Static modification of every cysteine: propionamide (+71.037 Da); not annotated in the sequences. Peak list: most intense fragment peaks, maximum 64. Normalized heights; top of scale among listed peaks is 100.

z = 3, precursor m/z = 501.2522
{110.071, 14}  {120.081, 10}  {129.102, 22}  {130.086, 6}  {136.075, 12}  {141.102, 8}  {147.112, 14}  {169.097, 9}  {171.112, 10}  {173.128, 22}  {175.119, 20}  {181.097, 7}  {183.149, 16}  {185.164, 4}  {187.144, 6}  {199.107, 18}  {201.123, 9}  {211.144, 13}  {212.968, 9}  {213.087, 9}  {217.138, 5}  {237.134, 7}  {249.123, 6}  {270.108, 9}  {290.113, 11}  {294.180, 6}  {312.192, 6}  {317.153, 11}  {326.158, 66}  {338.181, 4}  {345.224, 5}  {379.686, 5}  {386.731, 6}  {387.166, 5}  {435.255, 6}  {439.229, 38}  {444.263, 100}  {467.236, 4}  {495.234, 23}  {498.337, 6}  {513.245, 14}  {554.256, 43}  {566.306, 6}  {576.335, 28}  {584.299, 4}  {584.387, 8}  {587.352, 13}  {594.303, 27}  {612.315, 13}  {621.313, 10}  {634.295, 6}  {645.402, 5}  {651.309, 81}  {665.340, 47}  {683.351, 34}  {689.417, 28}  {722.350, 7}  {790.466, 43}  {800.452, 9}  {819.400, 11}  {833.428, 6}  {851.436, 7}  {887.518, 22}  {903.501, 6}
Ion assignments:
mz,ion
175.119,y1
338.181,y2
439.229,y3
554.256,y4
651.309,y5
326.158,y5++
722.350,y6
819.400,y7
513.245,b4
612.315,b5
683.351,b6
851.436,b8
317.153,y5-H2O++
495.234,b4-H2O
594.303,b5-H2O
665.340,b6-H2O
833.428,b8-H2O
249.123,a2
141.102,AP-CO internal
169.097,AP internal
171.112,VA internal
213.087,PD internal
237.134,VH internal
110.071,Imm-H
120.081,Imm-F
136.075,Imm-Y
Peptide call: EFVHVAPAPDTYR
Certainty: 0.99
Modifications: none; Error: -0.9 ppm; From protein: Ethanolamine-phosphate phospho-lyase (ETNPPL, Q5E9S4); Organism: Bos taurus
Probable second peptide in the scan: IPTISTQLK [z=2] - y1 147.112, b2 211.144, b3 312.192, y5 576.335, y6 689.417, y7 790.466, y8 887.518

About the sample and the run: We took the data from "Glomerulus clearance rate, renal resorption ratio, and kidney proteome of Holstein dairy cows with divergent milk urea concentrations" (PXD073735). This one is from Bos taurus. The sample: strain: German Holstein; material: kidney cortex and medulla; medium: total mixed ration, 15% crude protein. Protease: trypsin. Data acquired on Q Exactive HF.